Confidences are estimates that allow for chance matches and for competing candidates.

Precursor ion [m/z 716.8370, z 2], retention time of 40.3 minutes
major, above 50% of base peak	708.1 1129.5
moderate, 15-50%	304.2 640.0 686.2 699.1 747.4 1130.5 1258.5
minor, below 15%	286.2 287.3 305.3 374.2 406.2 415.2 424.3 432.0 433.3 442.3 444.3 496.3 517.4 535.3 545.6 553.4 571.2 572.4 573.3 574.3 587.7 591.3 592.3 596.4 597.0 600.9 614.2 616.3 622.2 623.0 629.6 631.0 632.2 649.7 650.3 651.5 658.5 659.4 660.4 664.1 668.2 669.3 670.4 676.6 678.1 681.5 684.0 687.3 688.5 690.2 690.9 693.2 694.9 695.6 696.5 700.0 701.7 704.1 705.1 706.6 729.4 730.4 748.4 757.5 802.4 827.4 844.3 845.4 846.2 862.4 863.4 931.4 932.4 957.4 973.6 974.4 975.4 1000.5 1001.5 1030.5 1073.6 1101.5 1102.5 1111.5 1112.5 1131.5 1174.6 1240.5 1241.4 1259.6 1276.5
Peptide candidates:
1. GPSTVEDASREER (near certain, 99%)
PTMs: none; Error: +0.3 ppm; Matched intensity: 59%; Cleavages seen: 9 of 12; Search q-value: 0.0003; Measured neutral mass: 1431.659 Da; Order taken from the database: G1-P2, T4-V5, S9-R10
Matched peaks:
| m/z | ion |
|---|---|
| 304.2 | y2+ |
| 433.3 | y3+ |
| 747.4 | y6+ |
| 862.4 | y7+ |
| 596.4 | y10++ |
| 640.0 | y11++ |
| 442.3 | b5+ |
| 686.2 | b7+ |
| 757.5 | b8+ |
| 1000.5 | b10+ |
| 1129.5 | b11+ |
| 1258.5 | b12+ |
| 415.2 | y3-H2O+ |
| 974.4 | y8-NH3+ |
| 1174.6 | y10-NH3+ |
| 631.0 | y11-H2O++ |
| 668.2 | b7-H2O+ |
| 1111.5 | b11-H2O+ |
| 1240.5 | b12-H2O+ |
| 1101.5 | a11+ |
| 729.4 | y6-H2O+ or a8+ |
| 708.1 | p-H2O++ |
| 748.4 | y6+ iso1 |
| 863.4 | y7+ iso1 |
| 975.4 | y8-NH3+ iso1 |
| 1001.5 | b10+ iso1 |
| 1130.5 | b11+ iso1 |
| 1259.6 | b12+ iso1 |

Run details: Digestion: trypsin. Data were collected with CID fragmentation on LTQ Orbitrap. Fragment masses are of low resolution, good to about 0.5 m/z.